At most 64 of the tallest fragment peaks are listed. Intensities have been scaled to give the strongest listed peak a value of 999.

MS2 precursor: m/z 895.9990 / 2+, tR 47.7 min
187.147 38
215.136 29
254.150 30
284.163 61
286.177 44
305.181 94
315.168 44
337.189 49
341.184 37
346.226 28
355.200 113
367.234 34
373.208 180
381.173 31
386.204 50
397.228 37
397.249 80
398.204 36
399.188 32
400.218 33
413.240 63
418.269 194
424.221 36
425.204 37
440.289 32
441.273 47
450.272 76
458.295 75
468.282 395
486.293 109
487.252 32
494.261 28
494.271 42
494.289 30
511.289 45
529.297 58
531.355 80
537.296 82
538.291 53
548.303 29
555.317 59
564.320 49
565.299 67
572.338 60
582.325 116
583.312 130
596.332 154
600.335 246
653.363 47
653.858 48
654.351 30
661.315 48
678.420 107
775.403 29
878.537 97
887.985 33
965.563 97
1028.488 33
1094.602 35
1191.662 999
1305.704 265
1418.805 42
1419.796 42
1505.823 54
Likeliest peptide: TLASLNPESSLFIIASK, high
PTMs: none
Calculated mass: 1789.9826 Da
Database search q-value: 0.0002
Measured neutral mass: 1789.983 Da
Order taken from the database: T1-L2, S10-L11, A15-K17
Fragment ions:
| m/z | ion |
|---|---|
| 305.181 | y3 |
| 418.269 | y4 |
| 531.355 | y5 |
| 678.420 | y6 |
| 878.537 | y8 |
| 965.563 | y9 |
| 1094.602 | y10 |
| 1191.662 | y11 |
| 596.332 | y11++ |
| 1305.704 | y12 |
| 653.363 | y12++ |
| 1418.805 | y13 |
| 1505.823 | y14 |
| 215.136 | b2 |
| 286.177 | b3 |
| 373.208 | b4 |
| 486.293 | b5 |
| 600.335 | b6 |
| 355.200 | b4-H2O |
| 468.282 | b5-H2O |
| 582.325 | b6-H2O |
| 583.312 | b6-NH3 |
| 187.147 | a2 |
| 458.295 | a5 |
| 572.338 | a6 |
| 315.168 | int SLN |
| 386.204 | int ASLN |
| 661.315 | int PESSLF |
| 1419.796 | y13 M+1 |

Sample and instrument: The sample was prepared from Ovis aries. Digested with trypsin. The experiment used timsTOF Pro as its mass spectrometer.